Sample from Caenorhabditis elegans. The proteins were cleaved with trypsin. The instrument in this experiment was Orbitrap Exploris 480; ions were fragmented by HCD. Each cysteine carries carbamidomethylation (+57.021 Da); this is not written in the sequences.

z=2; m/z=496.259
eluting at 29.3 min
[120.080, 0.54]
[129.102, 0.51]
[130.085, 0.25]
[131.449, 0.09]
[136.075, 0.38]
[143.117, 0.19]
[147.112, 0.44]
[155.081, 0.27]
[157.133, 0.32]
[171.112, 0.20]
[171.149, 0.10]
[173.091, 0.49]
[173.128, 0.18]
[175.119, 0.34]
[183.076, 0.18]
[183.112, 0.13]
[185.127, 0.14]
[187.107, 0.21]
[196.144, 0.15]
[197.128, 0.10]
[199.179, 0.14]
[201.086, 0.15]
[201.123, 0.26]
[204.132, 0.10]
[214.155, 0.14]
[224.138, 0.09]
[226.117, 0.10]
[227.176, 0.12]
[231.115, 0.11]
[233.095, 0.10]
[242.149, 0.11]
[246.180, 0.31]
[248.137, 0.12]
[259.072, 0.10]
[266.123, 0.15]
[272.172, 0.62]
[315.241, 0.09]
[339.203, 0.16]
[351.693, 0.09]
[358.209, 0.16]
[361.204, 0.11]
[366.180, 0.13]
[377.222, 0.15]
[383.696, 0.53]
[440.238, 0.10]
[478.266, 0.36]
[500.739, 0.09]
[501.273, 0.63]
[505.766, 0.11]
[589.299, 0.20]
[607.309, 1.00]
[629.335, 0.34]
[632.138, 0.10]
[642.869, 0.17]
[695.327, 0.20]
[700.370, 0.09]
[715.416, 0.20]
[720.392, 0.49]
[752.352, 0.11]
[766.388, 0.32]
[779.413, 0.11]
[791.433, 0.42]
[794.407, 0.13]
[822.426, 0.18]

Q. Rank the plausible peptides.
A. {"EAALETMVK": "99%"}

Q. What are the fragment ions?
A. {"129.102": "y1-H2O", "130.085": "y1-NH3", "147.112": "y1", "173.091": "a2", "183.076": "b2-H2O", "201.086": "b2", "246.180": "y2", "351.693": "y6-H2O 2+", "377.222": "y3", "478.266": "y4", "589.299": "y5-H2O", "607.309": "y5", "720.392": "y6", "791.433": "y7"}